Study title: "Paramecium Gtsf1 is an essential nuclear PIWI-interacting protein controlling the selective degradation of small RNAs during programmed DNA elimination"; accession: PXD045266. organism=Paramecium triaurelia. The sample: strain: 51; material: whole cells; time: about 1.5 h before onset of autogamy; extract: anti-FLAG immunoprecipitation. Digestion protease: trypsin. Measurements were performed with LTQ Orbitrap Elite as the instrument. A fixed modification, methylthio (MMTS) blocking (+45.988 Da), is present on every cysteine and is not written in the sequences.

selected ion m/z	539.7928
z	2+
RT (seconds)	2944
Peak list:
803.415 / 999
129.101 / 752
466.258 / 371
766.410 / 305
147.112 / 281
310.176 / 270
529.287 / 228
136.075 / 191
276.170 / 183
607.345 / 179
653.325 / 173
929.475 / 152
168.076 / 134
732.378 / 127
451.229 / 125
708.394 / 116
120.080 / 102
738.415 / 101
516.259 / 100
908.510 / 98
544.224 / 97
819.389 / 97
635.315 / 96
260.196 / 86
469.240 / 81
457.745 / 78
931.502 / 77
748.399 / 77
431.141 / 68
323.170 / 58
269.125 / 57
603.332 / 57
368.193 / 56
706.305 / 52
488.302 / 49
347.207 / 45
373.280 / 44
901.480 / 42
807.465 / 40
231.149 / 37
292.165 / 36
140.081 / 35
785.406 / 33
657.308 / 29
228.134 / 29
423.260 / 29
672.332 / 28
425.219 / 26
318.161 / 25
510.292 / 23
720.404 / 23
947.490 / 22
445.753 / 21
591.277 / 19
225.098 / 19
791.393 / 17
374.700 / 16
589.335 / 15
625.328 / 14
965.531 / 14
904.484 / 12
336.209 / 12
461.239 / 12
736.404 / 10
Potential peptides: {"FKAEDDIIK": 0.99}
Modified residues: none | Elemental formula: C49H79N11O16 | Calculated mass: 1077.5706 Da | Precursor mass error: +0.4 ppm | Share of listed intensity explained: 52% | Bonds covered: 8 of 8 | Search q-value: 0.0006 | Observed mass: 1077.571 Da | Order not fixed by the main ion series: none
Marked peaks: y_1 = 147.11, y_2 = 260.20, y_3 = 373.28, y_4 = 488.30, y_5 = 603.33, y_6 = 732.38, y_7 = 803.42, y_8 = 931.50, y_8^2 = 466.26, b_2 = 276.17, b_3 = 347.21, b_5 = 591.28, b_6 = 706.31, b_7 = 819.39, y_1-H2O = 129.10, y_7-H2O = 785.41, y_8-NH3^2 = 457.75, a_7 = 791.39, AEDD internal = 431.14, immonium F = 120.08